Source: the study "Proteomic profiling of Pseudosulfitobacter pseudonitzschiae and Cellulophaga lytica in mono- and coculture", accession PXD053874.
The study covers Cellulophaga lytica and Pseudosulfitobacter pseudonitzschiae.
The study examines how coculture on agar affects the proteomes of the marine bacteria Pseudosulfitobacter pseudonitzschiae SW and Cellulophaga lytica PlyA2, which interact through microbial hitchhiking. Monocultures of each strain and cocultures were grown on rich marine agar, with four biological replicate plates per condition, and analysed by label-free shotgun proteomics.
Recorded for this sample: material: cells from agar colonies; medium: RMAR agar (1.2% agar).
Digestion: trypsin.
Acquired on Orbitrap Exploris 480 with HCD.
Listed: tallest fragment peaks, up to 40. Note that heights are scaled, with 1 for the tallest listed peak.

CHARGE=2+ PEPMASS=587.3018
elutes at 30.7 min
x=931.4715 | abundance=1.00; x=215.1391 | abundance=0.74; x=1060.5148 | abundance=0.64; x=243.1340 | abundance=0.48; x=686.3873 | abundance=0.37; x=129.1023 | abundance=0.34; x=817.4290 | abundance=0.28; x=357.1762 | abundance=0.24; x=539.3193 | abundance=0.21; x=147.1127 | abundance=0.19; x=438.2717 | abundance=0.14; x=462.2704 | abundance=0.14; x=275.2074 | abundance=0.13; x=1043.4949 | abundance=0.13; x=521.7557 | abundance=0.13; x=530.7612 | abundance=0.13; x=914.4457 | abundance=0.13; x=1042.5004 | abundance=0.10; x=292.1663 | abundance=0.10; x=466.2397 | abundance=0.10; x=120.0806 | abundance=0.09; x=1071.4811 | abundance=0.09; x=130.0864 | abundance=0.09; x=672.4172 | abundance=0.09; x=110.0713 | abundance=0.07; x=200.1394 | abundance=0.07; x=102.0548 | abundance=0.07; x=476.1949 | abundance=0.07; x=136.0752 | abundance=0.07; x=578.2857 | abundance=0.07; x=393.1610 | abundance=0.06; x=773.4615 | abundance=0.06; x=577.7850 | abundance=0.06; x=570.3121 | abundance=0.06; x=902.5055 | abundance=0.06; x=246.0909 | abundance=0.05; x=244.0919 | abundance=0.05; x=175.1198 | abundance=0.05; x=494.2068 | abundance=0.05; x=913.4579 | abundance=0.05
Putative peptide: IENMFTYKK, 99%
Calculated mass: 1172.5900 Da
Error: -0.8 ppm
Bonds covered: 8 of 8
Protein: TonB-dependent receptor plug (Celly_2491, F0RI27)
Protein positions: 498-506
Taxon: Cellulophaga lytica
Cleavage: one end was not made by the enzyme
Peak annotations: 102.0548 immonium E, 120.0806 immonium F, 129.1023 y1-H2O, 130.0864 y1-NH3, 136.0752 immonium Y, 147.1127 y1, 215.1391 a2, 243.1340 b2, 244.0919 internal EN, 246.0909 internal NM, 275.2074 y2, 292.1663 internal YK, 357.1762 b3, 393.1610 internal NMF, 438.2717 y3, 466.2397 y7++, 494.2068 internal NMFT, 521.7557 y8-H2O++, 530.7612 y8++, 539.3193 y4, 686.3873 y5, 817.4290 y6, 913.4579 y7-H2O, 914.4457 y7-NH3, 931.4715 y7, 1042.5004 y8-H2O, 1043.4949 y8-NH3, 1060.5148 y8